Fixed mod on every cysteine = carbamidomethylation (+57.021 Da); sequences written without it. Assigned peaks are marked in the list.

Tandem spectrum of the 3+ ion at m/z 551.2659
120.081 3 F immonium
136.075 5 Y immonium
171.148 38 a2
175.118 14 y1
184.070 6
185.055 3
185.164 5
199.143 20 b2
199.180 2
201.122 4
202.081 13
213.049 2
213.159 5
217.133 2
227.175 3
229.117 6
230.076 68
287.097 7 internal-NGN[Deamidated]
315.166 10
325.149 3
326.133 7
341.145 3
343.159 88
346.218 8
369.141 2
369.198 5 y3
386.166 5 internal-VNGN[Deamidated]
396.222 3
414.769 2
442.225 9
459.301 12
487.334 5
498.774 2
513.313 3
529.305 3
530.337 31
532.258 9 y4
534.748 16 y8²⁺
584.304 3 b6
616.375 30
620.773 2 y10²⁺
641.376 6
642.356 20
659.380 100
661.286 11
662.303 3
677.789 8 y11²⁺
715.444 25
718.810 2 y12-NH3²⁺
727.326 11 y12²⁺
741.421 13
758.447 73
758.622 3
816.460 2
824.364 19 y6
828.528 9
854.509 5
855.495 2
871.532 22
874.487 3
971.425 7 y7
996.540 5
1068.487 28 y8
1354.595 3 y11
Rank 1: VVVNGN[Deamidated]PFYEYGHR (prob. 55%) / VVVN[Deamidated]GNPFYEYGHR (prob. 35%)
Localization is not certain.
Protein's organism: Homo sapiens

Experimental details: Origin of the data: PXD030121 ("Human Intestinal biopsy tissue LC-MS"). Origin (species): Homo sapiens. Proteomic analysis of colon biopsy tissue from ulcerative colitis patients, comparing responders and non-responders to infliximab, and severe versus mild disease without infliximab history. The aim is to identify candidate drug targets and predictors of non-response to infliximab. The sample: material: colon biopsy tissue; clinical group: severe ulcerative colitis; treatment: none (no infliximab history). Protease used: trypsin. The peptide ions were fragmented by HCD; the mass spectrometer was Orbitrap Exploris 480.